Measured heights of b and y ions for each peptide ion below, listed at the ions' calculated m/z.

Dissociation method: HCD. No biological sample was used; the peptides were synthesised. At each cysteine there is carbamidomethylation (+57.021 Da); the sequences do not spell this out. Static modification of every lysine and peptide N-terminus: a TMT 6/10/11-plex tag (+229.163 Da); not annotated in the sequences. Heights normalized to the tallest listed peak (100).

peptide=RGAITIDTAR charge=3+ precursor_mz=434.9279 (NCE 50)
175.119, int 100.0 <y1>
193.639, int 20.0 <b1²⁺>
222.150, int 17.0 <b2²⁺>
246.156, int 10.0 <y2>
257.669, int 12.0 <b3²⁺>
314.211, int 4.0 <b4²⁺>
347.204, int 41.0 <y3>
364.734, int 9.0 <b5²⁺>
386.271, int 7.0 <b1>
421.276, int 1.0 <b6²⁺>
443.293, int 8.0 <b2>
462.231, int 15.0 <y4>
478.790, int 4.0 <b7²⁺>
514.330, int 11.0 <b3>
575.315, int 5.0 <y5>
627.414, int 4.0 <b4>
676.362, int 4.0 <y6>
728.462, int 4.0 <b5>
917.505, int 1.0 <y9>

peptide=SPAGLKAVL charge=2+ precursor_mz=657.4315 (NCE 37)
231.170, int 6.0 <y2>
317.202, int 100.0 <b1>
414.255, int 1.0 <b2>
485.292, int 9.0 <b3>
499.334, int 8.0 <y8²⁺>
506.831, int 38.0 <b6²⁺>
542.350, int 63.0 <b7²⁺>
591.884, int 59.0 <b8²⁺>
655.398, int 14.0 <b5>
659.465, int 16.0 <y4>
772.549, int 4.0 <y5>
829.571, int 13.0 <y6>
900.608, int 7.0 <y7>
997.661, int 54.0 <y8>

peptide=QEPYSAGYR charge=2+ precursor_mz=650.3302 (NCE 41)
175.119, int 49.0 <y1>
338.182, int 5.0 <y2>
358.229, int 59.0 <b1>
395.204, int 8.0 <y3>
466.241, int 9.0 <y4>
487.271, int 80.0 <b2>
553.273, int 7.0 <y5>
584.324, int 12.0 <b3>
716.336, int 5.0 <y6>
747.387, int 19.0 <b4>
813.389, int 100.0 <y7>
834.419, int 20.0 <b5>
905.457, int 10.0 <b6>
942.432, int 19.0 <y8>
962.478, int 25.0 <b7>

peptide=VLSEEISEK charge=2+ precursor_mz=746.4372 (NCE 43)
329.239, int 100.0 <b1>
376.276, int 44.0 <y1>
442.323, int 36.0 <b2>
505.318, int 14.0 <y2>
529.355, int 19.0 <b3>
592.350, int 28.0 <y3>
658.397, int 24.0 <b4>
705.434, int 10.0 <y4>
787.440, int 33.0 <b5>
834.477, int 5.0 <y5>
900.524, int 7.0 <b6>
963.520, int 2.0 <y6>
987.556, int 3.0 <b7>
1050.552, int 5.0 <y7>
1116.599, int 1.0 <b8>
1163.636, int 4.0 <y8>

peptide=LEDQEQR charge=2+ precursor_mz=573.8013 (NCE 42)
175.119, int 67.0 <y1>
303.178, int 84.0 <y2>
343.254, int 32.0 <b1>
432.220, int 6.0 <y3>
472.297, int 31.0 <b2>
560.279, int 74.0 <y4>
587.324, int 100.0 <b3>
675.306, int 19.0 <y5>
715.382, int 39.0 <b4>
804.348, int 18.0 <y6>
844.425, int 34.0 <b5>

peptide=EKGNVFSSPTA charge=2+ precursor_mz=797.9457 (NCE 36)
191.103, int 22.0 <y2>
288.155, int 100.0 <y3>
359.213, int 6.0 <b1>
375.187, int 14.0 <y4>
462.219, int 1.0 <y5>
493.805, int 49.0 <b5²⁺>
567.340, int 65.0 <b6²⁺>
610.856, int 77.0 <b7²⁺>
654.372, int 81.0 <b8²⁺>
702.898, int 2.0 <b9²⁺>
716.471, int 6.0 <b2>
753.422, int 16.0 <b10²⁺>
773.492, int 4.0 <b3>
887.535, int 18.0 <b4>
986.604, int 17.0 <b5>
1133.672, int 16.0 <b6>
1220.704, int 13.0 <b7>
1307.736, int 12.0 <b8>

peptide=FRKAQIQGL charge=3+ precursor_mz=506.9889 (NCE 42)
132.102, int 78.0 <y1>
189.123, int 53.7 <y2>
267.173, int 12.2 <b2²⁺>
317.182, int 9.8 <y3>
377.239, int 19.5 <b1>
445.802, int 9.8 <b3²⁺>
481.321, int 92.7 <b4²⁺>
493.813, int 4.9 <y7²⁺>
533.340, int 19.5 <b2>
545.350, int 100.0 <b5²⁺>
571.864, int 4.9 <y8²⁺>
601.892, int 29.3 <b6²⁺>
665.922, int 19.5 <b7²⁺>
694.432, int 4.9 <b8²⁺>

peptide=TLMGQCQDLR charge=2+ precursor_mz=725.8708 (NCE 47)
175.119, int 79.0 <y1>
288.203, int 100.0 <y2>
331.218, int 55.0 <b1>
403.230, int 2.0 <y3>
444.302, int 47.0 <b2>
531.289, int 2.0 <y4>
575.342, int 24.0 <b3>
632.364, int 16.0 <b4>
691.319, int 2.0 <y5>
760.422, int 8.0 <b5>
876.399, int 3.0 <y7>
1007.440, int 1.0 <y8>
1120.524, int 1.0 <y9>

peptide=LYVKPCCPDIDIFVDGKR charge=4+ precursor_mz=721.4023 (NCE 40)
175.119, int 41.9 <y1>
295.203, int 100.0 <y3²⁺>
343.254, int 41.9 <b1>
352.716, int 9.7 <y4²⁺>
402.250, int 4.3 <y5²⁺>
475.785, int 3.2 <y6²⁺>
481.826, int 35.5 <b4²⁺>
506.318, int 30.1 <b2>
532.327, int 40.9 <y7²⁺>
589.398, int 34.4 <y3>
589.840, int 4.3 <y8²⁺>
605.386, int 20.4 <b3>
610.367, int 9.7 <b6²⁺>
646.382, int 15.1 <y9²⁺>
690.383, int 17.2 <b7²⁺>
704.425, int 10.8 <y4>
752.422, int 15.1 <y11²⁺>
796.422, int 35.5 <b9²⁺>
803.494, int 7.5 <y5>
832.437, int 6.5 <y12²⁺>
847.452, int 5.4 <y17³⁺>
852.965, int 3.2 <b10²⁺>
903.497, int 6.5 <b17³⁺>
910.478, int 54.8 <b11²⁺>
912.453, int 5.4 <y13²⁺>
950.562, int 9.7 <y6>
960.979, int 12.9 <y14²⁺>
962.644, int 6.5 <b4>
967.020, int 5.4 <b12²⁺>
1063.646, int 9.7 <y7>
1147.602, int 5.4 <b15²⁺>
1178.673, int 8.6 <y8>
1291.757, int 5.4 <y9>
1503.837, int 5.4 <y11>

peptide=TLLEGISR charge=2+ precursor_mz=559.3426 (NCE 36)
175.119, int 55.0 <y1>
262.151, int 8.0 <y2>
331.218, int 28.0 <b1>
375.235, int 2.0 <y3>
432.257, int 61.0 <y4>
444.302, int 34.0 <b2>
557.386, int 38.0 <b3>
561.299, int 13.0 <y5>
674.383, int 22.0 <y6>
686.429, int 51.0 <b4>
743.450, int 100.0 <b5>
787.467, int 36.0 <y7>
856.534, int 31.0 <b6>
943.566, int 21.0 <b7>

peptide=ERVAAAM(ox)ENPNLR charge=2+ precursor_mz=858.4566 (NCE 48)
175.119, int 100.0 <y1>
288.203, int 19.0 <y2>
359.213, int 35.0 <b1>
402.246, int 11.0 <y3>
414.250, int 12.0 <b6²⁺>
499.299, int 37.0 <y4>
515.314, int 19.0 <b2>
613.342, int 30.0 <y5>
685.419, int 8.0 <b4>
742.384, int 10.0 <y6>
756.457, int 11.0 <b5>
827.494, int 11.0 <b6>

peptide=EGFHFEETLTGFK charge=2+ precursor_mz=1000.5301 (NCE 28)
359.213, int 70.0 <b1>
376.276, int 98.0 <y1>
523.344, int 42.0 <y2>
563.303, int 87.0 <b3>
580.366, int 62.0 <y3>
681.413, int 100.0 <y4>
700.362, int 92.0 <b4>
719.382, int 19.0 <y10²⁺>
794.497, int 43.0 <y5>
821.427, int 41.0 <y12²⁺>
847.430, int 51.0 <b5>
895.545, int 64.0 <y6>
976.473, int 50.0 <b6>
1024.588, int 60.0 <y7>
1105.515, int 59.0 <b7>
1153.630, int 48.0 <y8>
1300.699, int 62.0 <y9>
1319.647, int 29.0 <b9>
1420.695, int 27.0 <b10>
1437.758, int 61.0 <y10>
1477.716, int 26.0 <b11>
1641.847, int 34.0 <y12>